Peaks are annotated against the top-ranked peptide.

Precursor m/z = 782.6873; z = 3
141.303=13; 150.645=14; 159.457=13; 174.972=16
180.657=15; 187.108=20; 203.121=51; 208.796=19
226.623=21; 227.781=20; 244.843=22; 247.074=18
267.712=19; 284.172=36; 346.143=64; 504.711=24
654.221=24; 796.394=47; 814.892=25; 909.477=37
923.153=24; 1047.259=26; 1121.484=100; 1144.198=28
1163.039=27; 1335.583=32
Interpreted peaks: 284.17 -> y2+, 796.39 -> y7+, 909.48 -> y8+, 1121.48 -> y20-NH3++
Best hit: SDEHPDLDAEQEALDNPSVHK
Estimated probability: 0.60
Alternatives: none close
Observed mass: 2345.040 Da

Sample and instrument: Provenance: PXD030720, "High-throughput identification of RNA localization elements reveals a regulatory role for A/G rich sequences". Sampled organism(s): Mus musculus. Sample conditions: material: RNA pull-down eluate from differentiated neuronal cell lysate; extract: desthiobiotinylated RNA affinity purification. Protease used: trypsin. Data were collected on Q Exactive HF. The peak lists were processed by MaxQuant, which moves fragments of known charge to their 1+ m/z.